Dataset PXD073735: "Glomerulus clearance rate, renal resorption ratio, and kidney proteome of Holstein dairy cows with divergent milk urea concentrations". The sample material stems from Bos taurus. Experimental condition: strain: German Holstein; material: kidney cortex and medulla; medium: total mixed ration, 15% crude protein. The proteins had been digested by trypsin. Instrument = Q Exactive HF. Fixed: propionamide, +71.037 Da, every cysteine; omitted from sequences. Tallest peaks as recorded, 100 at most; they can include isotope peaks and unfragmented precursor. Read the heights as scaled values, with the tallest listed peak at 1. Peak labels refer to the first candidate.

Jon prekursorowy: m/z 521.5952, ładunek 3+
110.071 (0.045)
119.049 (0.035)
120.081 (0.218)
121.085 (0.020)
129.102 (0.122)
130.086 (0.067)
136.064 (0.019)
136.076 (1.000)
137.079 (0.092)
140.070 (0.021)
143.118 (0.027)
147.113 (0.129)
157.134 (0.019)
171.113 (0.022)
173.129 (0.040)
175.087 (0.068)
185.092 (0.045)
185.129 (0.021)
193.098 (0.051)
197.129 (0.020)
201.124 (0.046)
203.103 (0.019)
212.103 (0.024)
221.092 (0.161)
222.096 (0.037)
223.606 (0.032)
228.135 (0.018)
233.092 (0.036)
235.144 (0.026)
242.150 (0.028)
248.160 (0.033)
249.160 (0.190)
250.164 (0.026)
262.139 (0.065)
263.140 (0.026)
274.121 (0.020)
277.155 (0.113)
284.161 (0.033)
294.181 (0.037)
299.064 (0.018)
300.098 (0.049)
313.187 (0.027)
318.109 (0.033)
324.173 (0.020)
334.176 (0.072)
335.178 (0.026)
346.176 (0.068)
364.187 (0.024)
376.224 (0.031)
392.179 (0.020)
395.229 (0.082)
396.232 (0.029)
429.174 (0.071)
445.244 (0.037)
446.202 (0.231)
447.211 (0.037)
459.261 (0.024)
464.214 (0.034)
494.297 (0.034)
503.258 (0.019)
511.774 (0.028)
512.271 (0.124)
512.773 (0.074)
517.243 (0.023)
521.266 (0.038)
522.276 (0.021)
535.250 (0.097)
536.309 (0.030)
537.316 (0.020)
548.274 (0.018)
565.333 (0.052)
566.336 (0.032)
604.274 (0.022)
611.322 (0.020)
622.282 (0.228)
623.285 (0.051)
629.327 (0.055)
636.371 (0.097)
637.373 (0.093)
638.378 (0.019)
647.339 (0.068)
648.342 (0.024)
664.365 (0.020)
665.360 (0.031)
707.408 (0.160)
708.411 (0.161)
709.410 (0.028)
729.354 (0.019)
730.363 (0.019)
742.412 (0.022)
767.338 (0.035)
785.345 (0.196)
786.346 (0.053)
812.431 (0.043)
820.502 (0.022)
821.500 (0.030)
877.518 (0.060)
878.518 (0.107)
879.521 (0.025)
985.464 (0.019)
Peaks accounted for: y1 +K (147.113), y2 +D (262.139), y3 +W(ox) (464.214), y4 +A (535.250), y5 +S (622.282), y6 +Y (785.345), y8 +SL (985.464), b2 +LY (277.155), b3 +V (376.224), y1-H2O (129.102), y1-NH3 (130.086), y3-H2O (446.202), y3-H2O++ (223.606), y4-H2O (517.243), y5-H2O (604.274), y6-H2O (767.338), b4-H2O (459.261), b6-H2O (647.339), a2 (249.160), internal VT-CO (173.129), internal TT-H2O (185.092), internal VT (201.124), internal TT (203.103), internal YV-CO (235.144), internal YV (263.140), internal AW(ox) (274.121), internal W(ox)D (318.109), internal YVT-H2O (346.176), internal YVT (364.187), imm(Y) (136.076), imm(Y) M+1 (137.079), a2 M+1 (250.164), y5 M+1 (623.285), b6-H2O M+1 (648.342), y6 M+1 (786.346)
Peptide: LYVTTSLYSAW(ox)DK (fairly high, 90%)
Chemical formula: C73H107N15O23
Share of listed intensity explained: 52%
Backbone bonds with an ion: 9 of 12
Protein: Methanethiol oxidase (SELENBP1, Q2KJ32)
Organism: Bos taurus